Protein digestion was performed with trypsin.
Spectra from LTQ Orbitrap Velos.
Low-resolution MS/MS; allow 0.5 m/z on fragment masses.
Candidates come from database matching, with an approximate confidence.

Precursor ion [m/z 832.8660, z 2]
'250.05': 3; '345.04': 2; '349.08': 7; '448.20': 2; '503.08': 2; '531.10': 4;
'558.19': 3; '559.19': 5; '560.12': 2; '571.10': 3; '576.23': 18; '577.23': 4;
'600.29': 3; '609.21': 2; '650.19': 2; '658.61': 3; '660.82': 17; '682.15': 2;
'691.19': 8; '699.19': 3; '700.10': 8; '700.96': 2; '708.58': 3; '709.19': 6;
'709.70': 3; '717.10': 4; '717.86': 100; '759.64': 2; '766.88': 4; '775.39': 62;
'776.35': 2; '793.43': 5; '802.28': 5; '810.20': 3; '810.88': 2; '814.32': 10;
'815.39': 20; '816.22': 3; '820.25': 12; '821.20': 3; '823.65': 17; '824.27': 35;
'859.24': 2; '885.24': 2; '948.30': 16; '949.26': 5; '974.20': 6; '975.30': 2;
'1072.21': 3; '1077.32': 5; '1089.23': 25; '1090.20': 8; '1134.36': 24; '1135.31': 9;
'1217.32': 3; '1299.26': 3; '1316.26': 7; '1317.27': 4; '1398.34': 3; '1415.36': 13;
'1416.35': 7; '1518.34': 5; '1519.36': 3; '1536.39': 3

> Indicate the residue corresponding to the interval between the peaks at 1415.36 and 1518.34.
The observed gap, 102.98, agrees with the residue mass of cysteine (C), 103.01.

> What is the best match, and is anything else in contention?
  DDNWGEKEDQVVCK: 99%

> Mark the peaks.
717.86 y12^2, 775.39 y13^2, 1089.23 b9, 1134.36 y10, 576.23 y5, 823.65 precursor-18^2, 660.82 y11^2, 948.30 y8, 1415.36 b12, 820.25 y7, 1135.31 y10 isotope, 1090.20 b9 isotope, 691.19 y6, 700.10 b6-17, 1416.35 b12 isotope, 1316.26 b11, 349.08 y3, 974.20 b8, 802.28 y7-18, 1518.34 b13, 1077.32 y9, 949.26 y8 isotope, 717.10 b6, 531.10 b4, 577.23 y5 isotope, 1317.27 b11 isotope, 571.10 b5-17, 1398.34 b12-17, 1519.36 b13 isotope, 1217.32 b10, 821.20 y7 isotope, 250.05 y2, 1072.21 b9-17, 558.19 y5-18, 1299.26 b11-17, 503.08 a4, 448.20 y4, 345.04 b3, 975.30 b8 isotope, 700.96 b6-17 isotope

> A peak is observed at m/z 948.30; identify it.
The peak at m/z 948.30 is y8: the last 8 residues (KEDQVVCK), charge 1+.

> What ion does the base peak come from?
You are looking at y12^2 at m/z 717.86, which corresponds to the last 12 residues (NWGEKEDQVVCK), charge 2+.

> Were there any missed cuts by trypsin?
n = 1; after K7.

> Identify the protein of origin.
CD5 antigen-like (CD5L, O43866), residues 270 to 283.